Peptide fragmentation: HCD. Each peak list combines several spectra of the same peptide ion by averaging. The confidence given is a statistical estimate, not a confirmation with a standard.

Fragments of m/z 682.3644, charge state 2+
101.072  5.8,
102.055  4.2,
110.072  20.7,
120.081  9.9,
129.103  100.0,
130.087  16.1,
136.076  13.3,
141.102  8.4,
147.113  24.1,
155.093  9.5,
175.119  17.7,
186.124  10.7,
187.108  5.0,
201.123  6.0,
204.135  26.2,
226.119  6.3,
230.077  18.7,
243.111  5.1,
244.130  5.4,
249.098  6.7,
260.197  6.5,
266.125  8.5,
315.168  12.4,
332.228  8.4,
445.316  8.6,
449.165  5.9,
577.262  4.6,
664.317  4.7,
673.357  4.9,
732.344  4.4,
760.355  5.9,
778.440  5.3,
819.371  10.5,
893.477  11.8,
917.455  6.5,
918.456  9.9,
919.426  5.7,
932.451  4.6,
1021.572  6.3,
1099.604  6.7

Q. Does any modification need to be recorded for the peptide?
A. None to report.

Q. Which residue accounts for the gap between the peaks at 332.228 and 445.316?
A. Delta = 113.088; match: leucine or isoleucine (L/I) (residue mass 113.084).

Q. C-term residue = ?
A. K, lysine.

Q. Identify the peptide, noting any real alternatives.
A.
#1 GGDIKDFADLKGK: 99%

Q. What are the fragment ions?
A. 120.081 [immonium F], 129.103 [y(1)-H2O], 130.087 [y(1)-NH3], 147.113 [y(1)], 186.124 [y(2)-H2O], 187.108 [y(2)-NH3], 204.135 [y(2)], 230.077 [b(3)], 332.228 [y(3)], 445.316 [y(4)], 449.165 [internal DFAD], 673.357 [prec-H2O^2], 778.440 [y(7)], 893.477 [y(8)], 919.426 [b(9)], 1021.572 [y(9)]

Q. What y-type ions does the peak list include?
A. y1, y2, y3, y4, y7, y8 and y9.

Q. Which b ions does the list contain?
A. b3 and b9.